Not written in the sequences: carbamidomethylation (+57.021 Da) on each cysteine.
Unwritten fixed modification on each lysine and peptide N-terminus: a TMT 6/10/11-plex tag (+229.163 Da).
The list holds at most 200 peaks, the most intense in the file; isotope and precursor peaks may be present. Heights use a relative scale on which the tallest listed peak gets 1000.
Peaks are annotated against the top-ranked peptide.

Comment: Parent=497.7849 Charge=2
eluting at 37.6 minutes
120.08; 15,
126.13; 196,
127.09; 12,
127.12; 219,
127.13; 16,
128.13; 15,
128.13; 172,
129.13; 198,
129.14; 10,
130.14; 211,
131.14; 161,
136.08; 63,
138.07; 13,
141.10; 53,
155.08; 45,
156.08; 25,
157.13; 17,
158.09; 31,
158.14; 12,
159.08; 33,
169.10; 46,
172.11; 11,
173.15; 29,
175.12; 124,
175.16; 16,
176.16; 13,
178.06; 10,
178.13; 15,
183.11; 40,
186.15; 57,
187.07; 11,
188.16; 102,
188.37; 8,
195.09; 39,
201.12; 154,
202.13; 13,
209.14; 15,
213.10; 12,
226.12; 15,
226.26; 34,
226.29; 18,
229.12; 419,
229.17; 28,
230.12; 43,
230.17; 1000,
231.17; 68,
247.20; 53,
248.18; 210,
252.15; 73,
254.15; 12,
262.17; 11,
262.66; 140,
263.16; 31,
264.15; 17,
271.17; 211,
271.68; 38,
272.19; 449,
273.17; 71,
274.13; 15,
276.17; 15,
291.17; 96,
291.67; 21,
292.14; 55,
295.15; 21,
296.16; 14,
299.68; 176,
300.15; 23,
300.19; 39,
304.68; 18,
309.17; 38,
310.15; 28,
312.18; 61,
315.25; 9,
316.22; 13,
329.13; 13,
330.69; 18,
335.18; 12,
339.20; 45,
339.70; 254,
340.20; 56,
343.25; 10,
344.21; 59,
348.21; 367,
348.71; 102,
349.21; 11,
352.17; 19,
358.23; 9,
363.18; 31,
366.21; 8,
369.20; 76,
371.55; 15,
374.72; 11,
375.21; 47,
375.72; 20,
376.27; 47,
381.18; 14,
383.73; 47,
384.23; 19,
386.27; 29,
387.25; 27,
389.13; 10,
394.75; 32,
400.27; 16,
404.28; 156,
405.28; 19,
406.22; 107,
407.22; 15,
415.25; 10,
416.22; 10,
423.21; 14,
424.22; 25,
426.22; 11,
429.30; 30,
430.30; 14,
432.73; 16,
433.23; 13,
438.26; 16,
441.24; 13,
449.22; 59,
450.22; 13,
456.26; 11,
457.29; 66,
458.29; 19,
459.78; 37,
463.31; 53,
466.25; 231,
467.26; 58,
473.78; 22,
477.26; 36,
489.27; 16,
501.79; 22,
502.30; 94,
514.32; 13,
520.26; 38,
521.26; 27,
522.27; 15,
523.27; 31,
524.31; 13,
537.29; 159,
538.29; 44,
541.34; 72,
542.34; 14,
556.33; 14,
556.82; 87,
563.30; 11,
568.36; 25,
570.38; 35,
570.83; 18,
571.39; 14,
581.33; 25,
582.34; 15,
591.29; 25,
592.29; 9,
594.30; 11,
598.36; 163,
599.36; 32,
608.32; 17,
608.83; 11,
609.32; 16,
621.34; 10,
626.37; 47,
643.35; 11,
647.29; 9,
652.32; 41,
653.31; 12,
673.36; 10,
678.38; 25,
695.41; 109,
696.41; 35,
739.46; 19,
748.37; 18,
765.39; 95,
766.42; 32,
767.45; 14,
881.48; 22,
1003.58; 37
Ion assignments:
175.12 y1+
312.18 y2+
369.20 y3+
466.25 y4+
400.27 b2+
626.37 b4+
158.09 y1-NH3+
295.15 y2-NH3+
352.17 y3-NH3+
449.22 y4-NH3+
489.27 precursor-NH3++
230.17 tag ion
126.13 reporter
127.12 reporter
127.13 reporter
128.13 reporter
128.13 reporter
129.13 reporter
129.14 reporter
130.14 reporter
131.14 reporter
231.17 tag ion isotope
467.26 y4+ isotope
Top candidate: GLEPGHR
Confidence: fairly confident
Precursor mass error: -0.6 ppm
Intensity explained: 30%
Bonds covered: 5 of 6
Protein: Receptor-type tyrosine-protein phosphatase S (PTPRS, Q13332)
Residues the ladder does not order: G1-L2

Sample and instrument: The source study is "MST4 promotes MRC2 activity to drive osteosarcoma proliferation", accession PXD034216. This sample is of Homo sapiens origin. Sample conditions: strain: SaOS-2; material: osteosarcoma cells; tmt mix: MST4 overexpression and empty vector control, three replicates each. Protease for the digest: trypsin. Spectra were recorded on Orbitrap Fusion using HCD fragmentation.